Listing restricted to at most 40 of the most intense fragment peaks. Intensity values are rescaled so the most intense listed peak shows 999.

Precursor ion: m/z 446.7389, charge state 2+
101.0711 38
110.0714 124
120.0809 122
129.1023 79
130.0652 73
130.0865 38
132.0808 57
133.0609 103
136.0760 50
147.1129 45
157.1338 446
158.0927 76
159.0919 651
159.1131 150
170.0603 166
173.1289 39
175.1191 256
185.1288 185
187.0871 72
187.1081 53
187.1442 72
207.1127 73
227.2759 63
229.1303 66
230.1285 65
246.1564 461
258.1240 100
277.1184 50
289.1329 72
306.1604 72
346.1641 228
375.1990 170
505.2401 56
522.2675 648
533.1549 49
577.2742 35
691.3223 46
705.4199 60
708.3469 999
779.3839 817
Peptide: IAWFEAR
Probability correct: 99%
Modifications: none; Calculated mass: 891.4603 Da; Mass error: +3.3 ppm; Share of listed intensity explained: 77%; Bond coverage: 6 of 6; Precursor neutral mass: 891.463 Da
Peak annotations:
175.1191	y1
246.1564	y2
375.1990	y3
522.2675	y4
708.3469	y5
779.3839	y6
185.1288	b2
158.0927	y1-17
229.1303	y2-17
505.2401	y4-17
691.3223	y5-17
346.1641	y5-17^2
157.1338	a2
230.1285	internal-AW-28
258.1240	internal-AW
277.1184	internal-FE
120.0809	immonium F
159.0919	immonium W

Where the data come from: Digestion of the proteins employed trypsin. Tandem mass spectra were obtained by HCD.